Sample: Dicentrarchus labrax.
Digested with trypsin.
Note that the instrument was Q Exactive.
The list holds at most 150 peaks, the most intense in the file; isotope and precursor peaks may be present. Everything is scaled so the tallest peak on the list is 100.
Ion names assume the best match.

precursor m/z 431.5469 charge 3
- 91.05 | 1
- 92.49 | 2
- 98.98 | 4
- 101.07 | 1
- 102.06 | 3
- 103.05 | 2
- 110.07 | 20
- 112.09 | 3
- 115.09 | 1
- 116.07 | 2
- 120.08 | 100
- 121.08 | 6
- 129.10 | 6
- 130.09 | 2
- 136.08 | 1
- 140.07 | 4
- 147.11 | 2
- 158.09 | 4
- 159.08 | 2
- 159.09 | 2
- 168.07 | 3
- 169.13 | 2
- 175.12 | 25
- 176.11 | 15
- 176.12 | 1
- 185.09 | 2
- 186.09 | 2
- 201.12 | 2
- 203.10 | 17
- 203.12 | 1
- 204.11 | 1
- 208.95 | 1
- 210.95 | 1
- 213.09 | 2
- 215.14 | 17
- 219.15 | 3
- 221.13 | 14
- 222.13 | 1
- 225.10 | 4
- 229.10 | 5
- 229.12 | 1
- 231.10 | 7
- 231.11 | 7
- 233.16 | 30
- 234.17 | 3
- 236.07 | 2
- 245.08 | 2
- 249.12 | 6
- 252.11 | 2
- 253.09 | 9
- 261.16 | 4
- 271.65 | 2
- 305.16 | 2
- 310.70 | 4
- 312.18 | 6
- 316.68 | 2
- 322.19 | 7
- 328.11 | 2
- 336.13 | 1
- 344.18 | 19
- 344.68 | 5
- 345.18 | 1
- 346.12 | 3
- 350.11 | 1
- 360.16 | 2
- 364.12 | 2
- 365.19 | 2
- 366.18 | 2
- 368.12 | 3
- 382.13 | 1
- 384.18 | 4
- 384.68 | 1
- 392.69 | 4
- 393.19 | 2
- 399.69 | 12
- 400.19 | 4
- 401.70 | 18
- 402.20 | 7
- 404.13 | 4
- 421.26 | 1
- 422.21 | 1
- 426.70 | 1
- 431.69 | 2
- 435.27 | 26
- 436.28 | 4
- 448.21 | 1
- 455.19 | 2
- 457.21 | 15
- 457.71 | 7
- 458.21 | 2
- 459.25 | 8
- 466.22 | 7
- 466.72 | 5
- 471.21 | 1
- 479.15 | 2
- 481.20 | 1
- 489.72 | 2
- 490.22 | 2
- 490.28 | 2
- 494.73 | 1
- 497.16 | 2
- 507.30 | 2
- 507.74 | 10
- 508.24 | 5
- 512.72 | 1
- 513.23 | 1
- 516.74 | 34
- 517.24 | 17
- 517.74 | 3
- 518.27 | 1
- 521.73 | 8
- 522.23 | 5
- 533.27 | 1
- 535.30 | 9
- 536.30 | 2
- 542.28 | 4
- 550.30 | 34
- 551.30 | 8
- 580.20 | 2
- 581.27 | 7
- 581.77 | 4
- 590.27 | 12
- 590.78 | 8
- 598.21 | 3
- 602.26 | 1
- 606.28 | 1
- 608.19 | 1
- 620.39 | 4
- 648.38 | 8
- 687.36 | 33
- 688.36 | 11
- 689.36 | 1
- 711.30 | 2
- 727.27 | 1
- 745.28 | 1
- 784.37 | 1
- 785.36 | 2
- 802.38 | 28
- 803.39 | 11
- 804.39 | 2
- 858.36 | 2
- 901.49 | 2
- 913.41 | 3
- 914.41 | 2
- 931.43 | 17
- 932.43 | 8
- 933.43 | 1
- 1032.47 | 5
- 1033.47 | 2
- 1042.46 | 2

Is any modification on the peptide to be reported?
Negative.

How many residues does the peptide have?
It contains 10 residues.

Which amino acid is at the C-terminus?
Arginine, written R.

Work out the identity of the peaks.
* 175.12 = y1
* 322.19 = y2
* 435.27 = y3
* 550.30 = y4
* 687.36 = y5
* 344.18 = y5^2
* 802.38 = y6
* 401.70 = y6^2
* 931.43 = y7
* 466.22 = y7^2
* 1032.47 = y8
* 516.74 = y8^2
* 590.27 = y9^2
* 261.16 = b2
* 606.28 = b5
* 858.36 = b7
* 158.09 = y1-17
* 305.16 = y2-17
* 533.27 = y4-17
* 784.37 = y6-18
* 785.36 = y6-17
* 392.69 = y6-18^2
* 913.41 = y7-18
* 457.21 = y7-18^2
* 507.74 = y8-18^2
* 581.27 = y9-18^2
* 233.16 = a2
* 201.12 = int. DL-28
* 203.10 = int. TE-28
* 213.09 = int. TE-18
* 221.13 = int. FT-28
* 225.10 = int. DH-28
* 229.12 = int. DL
* 231.10 = int. TE
* 231.11 = int. FT-18
* 245.08 = int. ED
* 249.12 = int. FT
* 253.09 = int. DH
* 328.11 = int. TED-18
* 346.12 = int. TED
* 364.12 = int. EDH-18
* 366.18 = int. HDL
* 368.12 = int. DHD
* 382.13 = int. EDH
* 481.20 = int. DHDL
* 497.16 = int. EDHD
* 102.06 = immonium E
* 110.07 = immonium H
* 112.09 = immonium R-17
* 120.08 = immonium F
* 121.08 = immonium F iso1
* 176.12 = y1 iso1
* 204.11 = int. TE-28 iso1
* 222.13 = int. FT-28 iso1
* 234.17 = a2 iso1
* 344.68 = y5^2 iso1
* 345.18 = y5^2 iso2
* 393.19 = y6-18^2 iso1
* 402.20 = y6^2 iso1
* 436.28 = y3 iso1
* 457.71 = y7-18^2 iso1
* 458.21 = y7-18^2 iso2
* 466.72 = y7^2 iso1
* 508.24 = y8-18^2 iso1
* 517.24 = y8^2 iso1
* 517.74 = y8^2 iso2
* 551.30 = y4 iso1
* 581.77 = y9-18^2 iso1
* 590.78 = y9^2 iso1
* 688.36 = y5 iso1
* 689.36 = y5 iso2
* 803.39 = y6 iso1
* 804.39 = y6 iso2
* 914.41 = y7-18 iso1
* 932.43 = y7 iso1
* 933.43 = y7 iso2
* 1033.47 = y8 iso1

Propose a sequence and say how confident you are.
IFTEDHDLFR
Confidence: 99%